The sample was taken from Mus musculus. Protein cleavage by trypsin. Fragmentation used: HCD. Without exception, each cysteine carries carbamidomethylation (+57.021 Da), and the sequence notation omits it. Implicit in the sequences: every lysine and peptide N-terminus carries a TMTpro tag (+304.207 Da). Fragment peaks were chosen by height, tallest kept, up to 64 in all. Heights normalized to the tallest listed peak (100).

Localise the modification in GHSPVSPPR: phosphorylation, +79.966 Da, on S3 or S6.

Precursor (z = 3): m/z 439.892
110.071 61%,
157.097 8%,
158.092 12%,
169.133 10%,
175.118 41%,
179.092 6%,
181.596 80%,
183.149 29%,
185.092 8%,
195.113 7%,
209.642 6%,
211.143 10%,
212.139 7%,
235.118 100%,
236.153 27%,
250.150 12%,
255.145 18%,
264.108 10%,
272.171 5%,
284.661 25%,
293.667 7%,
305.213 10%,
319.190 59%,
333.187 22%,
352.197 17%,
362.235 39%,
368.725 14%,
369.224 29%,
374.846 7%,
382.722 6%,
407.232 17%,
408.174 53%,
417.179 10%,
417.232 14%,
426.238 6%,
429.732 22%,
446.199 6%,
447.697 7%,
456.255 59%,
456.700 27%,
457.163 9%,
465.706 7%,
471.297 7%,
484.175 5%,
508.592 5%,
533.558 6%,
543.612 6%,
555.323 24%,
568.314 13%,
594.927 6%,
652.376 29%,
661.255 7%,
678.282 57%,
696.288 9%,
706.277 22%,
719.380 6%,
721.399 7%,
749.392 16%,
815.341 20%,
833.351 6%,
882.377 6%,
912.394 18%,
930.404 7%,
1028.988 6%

The signal assigned to y4 at 456.255, y5 at 555.323 and y6 at 652.376 is compatible with S3 and not with S6. So it is S3: GHS[Phospho]PVSPPR.

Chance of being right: 0.99
Assigned peaks:
Imm-H 110.071
y1-NH3 158.092
y1 175.118
b2++ 250.150
y2-NH3 255.145
y2 272.171
b3-H3PO4++ 284.661
intact tag 305.213
b4-H3PO4++ 333.187
y3-NH3 352.197
b1 362.235
y3 369.224
b5-H3PO4++ 382.722
precursor-H3PO4+++ 407.232
b6-H3PO4++ 426.238
y8-H3PO4++ 429.732
y4 456.255
a2 471.297
y5 555.323
b3-H3PO4 568.314
y6 652.376
y7-H3PO4 721.399